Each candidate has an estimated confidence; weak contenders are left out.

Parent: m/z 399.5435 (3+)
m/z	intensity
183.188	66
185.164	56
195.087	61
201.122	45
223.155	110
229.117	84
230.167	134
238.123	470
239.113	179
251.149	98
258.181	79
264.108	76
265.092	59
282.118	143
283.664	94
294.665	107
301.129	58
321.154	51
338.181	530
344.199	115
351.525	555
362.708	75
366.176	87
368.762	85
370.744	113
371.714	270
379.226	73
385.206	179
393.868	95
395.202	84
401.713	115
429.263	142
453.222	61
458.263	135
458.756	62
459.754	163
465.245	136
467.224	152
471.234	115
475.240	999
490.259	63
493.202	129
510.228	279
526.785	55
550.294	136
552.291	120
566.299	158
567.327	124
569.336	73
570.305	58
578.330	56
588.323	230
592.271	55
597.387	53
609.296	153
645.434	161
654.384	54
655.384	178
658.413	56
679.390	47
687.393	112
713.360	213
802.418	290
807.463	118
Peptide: [Carbamyl]-THIDVIHYR (confident)
Modified residues: carbamylation on the N-terminus
Error: -0.9 ppm
Cleavages seen: 7 of 8
From protein: DNA replication licensing factor MCM4 (MCM4, P33991)
Location: 414-422
Neutral mass: 1195.609 Da
Assigned peaks:
183.188	66	unassigned
185.164	56	unassigned
195.087	61	unassigned
201.122	45	internal ID-CO
223.155	110	internal HI-CO
229.117	84	internal ID
230.167	134	unassigned
238.123	470	y_3++
239.113	179	unassigned
251.149	98	internal HI
258.181	79	unassigned
264.108	76	b_2-H2O
265.092	59	unassigned
282.118	143	b_2
283.664	94	unassigned
294.665	107	y_4++
301.129	58	internal HY
321.154	51	y_2-NH3
338.181	530	y_2
344.199	115	y_5++
351.525	555	y_8+++
362.708	75	unassigned
366.176	87	internal HID
368.762	85	unassigned
370.744	113	unassigned
371.714	270	unassigned
379.226	73	unassigned
385.206	179	unassigned
393.868	95	p-NH3+++
395.202	84	b_3
401.713	115	y_6++
429.263	142	unassigned
453.222	61	unassigned
458.263	135	unassigned
458.756	62	unassigned
459.754	163	unassigned
465.245	136	internal HIDV
467.224	152	unassigned
471.234	115	unassigned
475.240	999	y_3
490.259	63	unassigned
493.202	129	unassigned
510.228	279	b_4
526.785	55	y_8++
550.294	136	unassigned
552.291	120	unassigned
566.299	158	unassigned
567.327	124	unassigned
569.336	73	unassigned
570.305	58	unassigned
578.330	56	unassigned
588.323	230	y_4
592.271	55	unassigned
597.387	53	unassigned
609.296	153	b_5
645.434	161	unassigned
654.384	54	unassigned
655.384	178	unassigned
658.413	56	unassigned
679.390	47	unassigned
687.393	112	y_5
713.360	213	unassigned
802.418	290	y_6
807.463	118	unassigned

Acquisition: In terms of species, the sample is from Homo sapiens. Sample details: strain: BT-474; material: cultured breast cancer cells; extract: full proteome, hydrophilic strong anion exchange fractionation; fraction: 9. The protease used was trypsin. Peptides were fragmented with HCD.